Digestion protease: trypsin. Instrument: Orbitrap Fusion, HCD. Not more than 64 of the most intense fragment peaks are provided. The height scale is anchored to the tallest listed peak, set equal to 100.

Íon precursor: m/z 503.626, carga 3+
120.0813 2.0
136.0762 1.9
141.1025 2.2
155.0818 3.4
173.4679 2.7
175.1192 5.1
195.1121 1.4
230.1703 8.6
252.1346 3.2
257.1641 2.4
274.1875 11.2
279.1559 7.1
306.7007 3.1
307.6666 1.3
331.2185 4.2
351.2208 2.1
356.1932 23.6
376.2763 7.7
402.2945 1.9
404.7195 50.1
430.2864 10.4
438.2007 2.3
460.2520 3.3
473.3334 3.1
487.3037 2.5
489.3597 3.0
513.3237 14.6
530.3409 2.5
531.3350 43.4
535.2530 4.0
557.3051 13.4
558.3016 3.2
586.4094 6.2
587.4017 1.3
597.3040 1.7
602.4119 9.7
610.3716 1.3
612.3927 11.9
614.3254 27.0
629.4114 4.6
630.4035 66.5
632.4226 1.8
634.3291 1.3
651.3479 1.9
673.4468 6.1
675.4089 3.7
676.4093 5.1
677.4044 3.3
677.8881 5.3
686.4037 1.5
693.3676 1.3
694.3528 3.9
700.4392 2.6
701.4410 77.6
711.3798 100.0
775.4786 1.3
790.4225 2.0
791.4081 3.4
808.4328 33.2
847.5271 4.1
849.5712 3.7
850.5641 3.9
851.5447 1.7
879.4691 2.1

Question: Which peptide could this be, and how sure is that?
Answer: [TMT6plex]-TVTVAPPGPGEVR (secure)

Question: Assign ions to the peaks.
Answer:
- internal-PG, 155.0818
- y1, 175.1192
- internal-PP, 195.1121
- cleaved tag, 230.1703
- internal-PPG, 252.1346
- y2-NH3, 257.1641
- y2, 274.1875
- y5(2+), 279.1559
- y6(2+), 307.6666
- b1, 331.2185
- y7(2+), 356.1932
- a2, 402.2945
- y8(2+), 404.7195
- b2, 430.2864
- internal-PGPGE, 438.2007
- y4, 460.2520
- b3-H2O, 513.3237
- b3, 531.3350
- internal-PPGPGE, 535.2530
- y5, 557.3051
- y6-NH3, 597.3040
- a4, 602.4119
- b4-H2O, 612.3927
- y6, 614.3254
- b4, 630.4035
- a5, 673.4468
- y7-H2O, 693.3676
- y7-NH3, 694.3528
- b5, 701.4410
- y7, 711.3798
- y8-H2O, 790.4225
- y8-NH3, 791.4081
- y8, 808.4328
- y9, 879.4691

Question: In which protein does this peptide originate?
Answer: S-(hydroxymethyl)glutathione dehydrogenase (CHLRE_12g543350v5, A0A2K3D6Q9), residues 26 to 38 (other genes whose proteins hold it: 1).

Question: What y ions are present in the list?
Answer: y1, y2, y4, y5, y6, y7, y8 and y9.